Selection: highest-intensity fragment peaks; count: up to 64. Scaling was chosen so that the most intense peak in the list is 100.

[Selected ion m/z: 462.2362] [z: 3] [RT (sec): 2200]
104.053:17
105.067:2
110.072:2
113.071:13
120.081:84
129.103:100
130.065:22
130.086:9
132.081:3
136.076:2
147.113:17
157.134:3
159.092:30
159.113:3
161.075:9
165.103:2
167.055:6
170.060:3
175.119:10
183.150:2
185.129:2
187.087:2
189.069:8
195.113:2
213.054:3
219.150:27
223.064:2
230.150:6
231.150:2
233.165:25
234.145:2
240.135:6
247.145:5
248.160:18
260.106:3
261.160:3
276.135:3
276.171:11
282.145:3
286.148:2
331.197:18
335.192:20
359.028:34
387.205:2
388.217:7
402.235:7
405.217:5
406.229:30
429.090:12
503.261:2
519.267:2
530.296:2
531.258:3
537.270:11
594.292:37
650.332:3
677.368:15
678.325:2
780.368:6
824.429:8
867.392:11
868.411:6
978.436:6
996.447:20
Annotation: 147.113 y1; 248.160 y2; 335.192 y3; 406.229 y4; 537.270 y5; 594.292 y6; 780.368 y7; 996.447 y9; 261.160 b2; 129.103 y1-H2O; 130.086 y1-NH3; 230.150 y2-H2O; 159.092 y3-H2O^2; 388.217 y4-H2O; 978.436 y9-H2O; 387.205 b6-H2O^2; 233.165 a2; 161.075 GM-CO internal; 189.069 GM internal; 260.106 GMA internal; 276.171 FK internal; 531.258 KESW internal; 104.053 Imm-M; 120.081 Imm-F
ID: LFKESWGMASTK (confident)
PTMs: none | Molecular formula: C63H97N15O18S | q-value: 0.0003 | Neutral mass: 1383.687 Da | Stretches of unproven order: L1-F2, E4-S5

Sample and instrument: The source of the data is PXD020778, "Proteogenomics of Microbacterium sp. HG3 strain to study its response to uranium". The sample analysed here came from Microbacterium sp. Experimental condition: strain: HG3. Digestion enzyme: trypsin. Analysis was carried out on Q Exactive HF.